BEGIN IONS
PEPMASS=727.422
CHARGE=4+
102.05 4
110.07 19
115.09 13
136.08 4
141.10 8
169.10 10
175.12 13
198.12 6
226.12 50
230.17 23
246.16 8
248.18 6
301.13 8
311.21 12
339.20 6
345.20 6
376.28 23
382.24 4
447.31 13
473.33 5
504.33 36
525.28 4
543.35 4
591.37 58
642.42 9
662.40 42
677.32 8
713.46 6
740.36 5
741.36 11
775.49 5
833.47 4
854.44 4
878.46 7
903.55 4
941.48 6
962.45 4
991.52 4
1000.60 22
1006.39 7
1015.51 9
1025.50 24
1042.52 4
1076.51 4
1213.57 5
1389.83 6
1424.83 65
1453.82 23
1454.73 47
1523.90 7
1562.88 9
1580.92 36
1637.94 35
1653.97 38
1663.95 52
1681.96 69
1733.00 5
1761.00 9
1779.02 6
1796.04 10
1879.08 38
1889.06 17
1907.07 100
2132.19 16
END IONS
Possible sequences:
#1 [+229.1629]-DK[+229.1629]RPLSGPDVGTPQPAGLASGAK[+229.1629] (firm, 99%)
Modifications: a TMT 6/10/11-plex tag on the N-terminus, a TMT 6/10/11-plex tag on K2 and a TMT 6/10/11-plex tag on K23
Monoisotopic mass: 2905.6594 Da
Residues the ladder does not order: K2-D9, A16-G17
Peak identities:
376.28: y1+
447.31: y2+
504.33: y3+
591.37: y4+
662.40: y5+
775.49: y6+
903.55: y8+
1000.60: y9+
345.20: b1+
1424.83: b9+
1523.90: b10+
1580.92: b11+
1681.96: b12+
1779.02: b13+
1907.07: b14+
2132.19: b17+
1663.95: b12-H2O+
1761.00: b13-H2O+
1889.06: b14-H2O+
1653.97: a12+
1879.08: a14+
141.10: int(PA-CO)
169.10: int(PA)
198.12: int(PQ-CO)
226.12: int(PQ)
339.20: int(PAGL)
230.17: whole tag

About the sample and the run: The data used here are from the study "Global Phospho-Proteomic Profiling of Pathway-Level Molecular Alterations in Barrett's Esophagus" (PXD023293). The biological material was derived from Homo sapiens. Enzyme used for proteolysis: trypsin. MS/MS acquired on Q Exactive HF-X. Fragments with a clear isotope pattern were recalculated as singly charged ions.